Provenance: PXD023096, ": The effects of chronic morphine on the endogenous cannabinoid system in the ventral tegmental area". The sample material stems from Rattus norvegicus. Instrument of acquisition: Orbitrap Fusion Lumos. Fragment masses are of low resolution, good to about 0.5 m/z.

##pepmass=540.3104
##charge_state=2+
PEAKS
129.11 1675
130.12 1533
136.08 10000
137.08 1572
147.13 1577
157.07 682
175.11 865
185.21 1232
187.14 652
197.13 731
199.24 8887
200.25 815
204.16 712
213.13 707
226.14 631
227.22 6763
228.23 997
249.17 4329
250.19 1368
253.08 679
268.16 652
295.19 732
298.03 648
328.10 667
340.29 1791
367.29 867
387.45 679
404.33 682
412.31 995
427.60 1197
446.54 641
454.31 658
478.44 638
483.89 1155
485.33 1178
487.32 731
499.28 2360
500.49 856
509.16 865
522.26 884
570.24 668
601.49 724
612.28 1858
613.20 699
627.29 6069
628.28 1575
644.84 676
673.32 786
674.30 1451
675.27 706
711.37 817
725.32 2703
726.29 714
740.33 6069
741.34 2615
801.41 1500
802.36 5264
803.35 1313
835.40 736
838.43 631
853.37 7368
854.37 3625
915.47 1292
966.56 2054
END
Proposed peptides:
1) LILIGET[+79.9663]IK (0.98)
Molecular formula: C47H87N10O16P | Theoretical neutral mass: 1078.6039 Da | Explained intensity: 51% | Bonds covered: 6 of 8 | Precursor neutral mass: 1078.606 Da
Peaks accounted for: 129.11: y(1)-H2O | 147.13: y(1) | 199.24: a(2) | 227.22: b(2) | 340.29: b(3) | 483.89: y(8)(2+) | 570.24: y(4) | 627.29: y(5) | 628.28: y(5) isotope | 740.33: y(6) | 741.34: y(6) isotope | 802.36: b(7)-H2O | 803.35: b(7)-H2O isotope | 853.37: y(7) | 854.37: y(7) isotope | 915.47: b(8)-H2O | 966.56: y(8)